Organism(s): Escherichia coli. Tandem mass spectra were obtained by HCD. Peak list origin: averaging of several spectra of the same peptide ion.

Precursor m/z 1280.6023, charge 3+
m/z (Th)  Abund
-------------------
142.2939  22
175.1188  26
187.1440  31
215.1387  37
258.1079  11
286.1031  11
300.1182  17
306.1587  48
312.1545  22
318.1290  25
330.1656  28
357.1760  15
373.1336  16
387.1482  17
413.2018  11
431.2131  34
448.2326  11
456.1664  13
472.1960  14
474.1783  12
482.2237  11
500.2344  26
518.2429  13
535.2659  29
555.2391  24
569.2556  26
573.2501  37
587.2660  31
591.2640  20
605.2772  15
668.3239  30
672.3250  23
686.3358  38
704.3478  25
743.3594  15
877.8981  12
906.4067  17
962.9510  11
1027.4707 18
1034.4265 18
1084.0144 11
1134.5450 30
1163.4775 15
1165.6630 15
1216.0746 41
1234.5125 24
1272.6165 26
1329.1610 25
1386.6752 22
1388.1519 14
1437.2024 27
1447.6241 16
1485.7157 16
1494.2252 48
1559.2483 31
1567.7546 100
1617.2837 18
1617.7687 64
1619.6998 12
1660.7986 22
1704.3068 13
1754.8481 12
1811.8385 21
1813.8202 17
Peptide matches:
1. ITDTSSVFN[+0.9840]TDLLYTIELGHGLN[+0.9840]VAEC[+57.0215]MAHSAMAR - probable
Mods: deamidation on N9, deamidation on N23 and carbamidomethylation on C27
Chemical formula: C164H259N43O57S3
Monoisotopic mass: 3838.7852 Da
Matched intensity: 34%
Cleavages seen: 14 of 34
Taxon: Escherichia coli
Peak identities: 175.1188 [y1], 448.2326 [y4], 535.2659 [y5], 672.3250 [y6], 743.3594 [y7], 1034.4265 [y9], 1163.4775 [y10], 1234.5125 [y11], 215.1387 [b2], 330.1656 [b3], 431.2131 [b4], 518.2429 [b5], 605.2772 [b6], 704.3478 [b7], 312.1545 [b3-H2O], 413.2018 [b4-H2O], 500.2344 [b5-H2O], 587.2660 [b6-H2O], 686.3358 [b7-H2O], 187.1440 [a2], 300.1182 [int TDT-H2O], 318.1290 [int TDT]